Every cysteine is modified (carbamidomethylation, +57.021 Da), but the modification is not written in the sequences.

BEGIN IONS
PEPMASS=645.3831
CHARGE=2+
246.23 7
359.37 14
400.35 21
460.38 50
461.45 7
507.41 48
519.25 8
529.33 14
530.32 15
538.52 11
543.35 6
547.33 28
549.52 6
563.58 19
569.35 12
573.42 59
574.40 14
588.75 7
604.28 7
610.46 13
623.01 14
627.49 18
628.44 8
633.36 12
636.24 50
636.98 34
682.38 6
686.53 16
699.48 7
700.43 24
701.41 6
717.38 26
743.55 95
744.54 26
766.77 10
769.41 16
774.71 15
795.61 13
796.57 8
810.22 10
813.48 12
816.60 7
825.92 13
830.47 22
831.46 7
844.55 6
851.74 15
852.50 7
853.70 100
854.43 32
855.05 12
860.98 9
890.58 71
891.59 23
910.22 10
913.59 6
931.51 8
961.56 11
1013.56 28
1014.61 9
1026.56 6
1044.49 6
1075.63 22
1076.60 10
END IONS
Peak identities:
246.23  y2 +AR
359.37  y3 +L
460.38  y4 +T
573.42  y5 +L
686.53  y6 +I
743.55  y7 +G
890.58  y8 +F
961.56  y9 +A
1075.63  y10 +N
538.52  y10²⁺
400.35  b4
547.33  b5 +F
604.28  b6 +G
717.38  b7 +I
830.47  b8 +L
931.51  b9 +T
529.33  b5-H2O
530.32  b5-NH3
699.48  b7-H2O
700.43  b7-NH3
813.48  b8-NH3
913.59  b9-H2O
1026.56  b10-H2O
519.25  a5
636.24  prec-H2O²⁺
461.45  y4+i
574.40  y5+i
701.41  b7-NH3+i
744.54  y7+i
831.46  b8+i
891.59  y8+i
1076.60  y10+i
Assignment: LTNAFGILTLAR (confidence 75%); else LTNAFGLLTLAR (confidence 25%)
Observed mass: 1288.752 Da

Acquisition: In terms of species, the sample is from Magallana gigas. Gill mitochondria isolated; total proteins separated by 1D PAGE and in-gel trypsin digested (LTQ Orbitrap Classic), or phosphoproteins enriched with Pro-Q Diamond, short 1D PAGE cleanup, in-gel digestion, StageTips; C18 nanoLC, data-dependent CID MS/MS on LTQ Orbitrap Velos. Sample details: material: gill mitochondria; extract: phosphoprotein-enriched mitochondrial proteins. Peptides were produced with trypsin as the protease. Fragments were measured at unit resolution, so match them within 0.5 m/z.